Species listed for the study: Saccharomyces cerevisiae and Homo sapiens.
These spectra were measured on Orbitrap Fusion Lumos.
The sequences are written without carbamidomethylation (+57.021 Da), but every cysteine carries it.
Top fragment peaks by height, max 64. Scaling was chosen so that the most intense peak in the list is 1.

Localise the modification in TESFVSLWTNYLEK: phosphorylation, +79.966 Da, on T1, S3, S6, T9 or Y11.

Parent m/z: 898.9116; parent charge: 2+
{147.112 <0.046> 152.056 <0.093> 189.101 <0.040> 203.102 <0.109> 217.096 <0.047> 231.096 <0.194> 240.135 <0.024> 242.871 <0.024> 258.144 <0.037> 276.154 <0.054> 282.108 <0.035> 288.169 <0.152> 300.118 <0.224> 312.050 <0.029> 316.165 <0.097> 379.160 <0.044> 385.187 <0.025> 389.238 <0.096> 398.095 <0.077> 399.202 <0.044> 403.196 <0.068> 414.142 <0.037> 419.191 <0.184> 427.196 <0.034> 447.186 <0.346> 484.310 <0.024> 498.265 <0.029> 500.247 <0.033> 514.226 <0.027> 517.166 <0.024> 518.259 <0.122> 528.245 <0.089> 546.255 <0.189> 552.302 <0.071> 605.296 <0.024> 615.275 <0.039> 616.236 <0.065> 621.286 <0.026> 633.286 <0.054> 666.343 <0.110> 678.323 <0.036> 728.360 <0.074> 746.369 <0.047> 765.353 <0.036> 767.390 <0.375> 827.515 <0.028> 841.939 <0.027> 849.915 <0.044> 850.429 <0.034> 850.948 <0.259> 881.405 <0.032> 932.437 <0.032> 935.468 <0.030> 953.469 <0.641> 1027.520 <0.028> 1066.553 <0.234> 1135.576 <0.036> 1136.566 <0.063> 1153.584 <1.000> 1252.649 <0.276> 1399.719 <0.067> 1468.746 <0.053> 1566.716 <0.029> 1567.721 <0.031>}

The ions b2 at 231.096 and y12 at 1566.716 fit S3 and not T1. The assignment to S3 agrees with b3 at 398.095, y9 at 1153.584 and y10 at 1252.649, while the assignment to S6 does not. S3 accounts for y6 at 767.390, y7 at 953.469 and y9 at 1153.584, which T9 cannot do. Answer: S3 (TES[+79.9663]FVSLWTNYLEK).

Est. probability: 99%
Marked peaks:
- 147.112: y1
- 203.102: a2
- 231.096: b2
- 258.144: y2-H2O
- 276.154: y2
- 300.118: b3-H3PO4
- 379.160: internal-TNY
- 389.238: y3
- 398.095: b3
- 414.142: internal-S[+79.9663]FV
- 447.186: b4-H3PO4
- 546.255: b5-H3PO4
- 552.302: y4
- 633.286: b6-H3PO4
- 666.343: y5
- 746.369: b7-H3PO4
- 767.390: y6
- 849.915: p-H3PO4++
- 850.429: p-H3PO4++ isotope
- 953.469: y7
- 1066.553: y8
- 1135.576: y9-H2O
- 1136.566: y9-NH3
- 1153.584: y9
- 1252.649: y10
- 1399.719: y11
- 1468.746: y12-H3PO4
- 1566.716: y12
- 1567.721: y12 isotope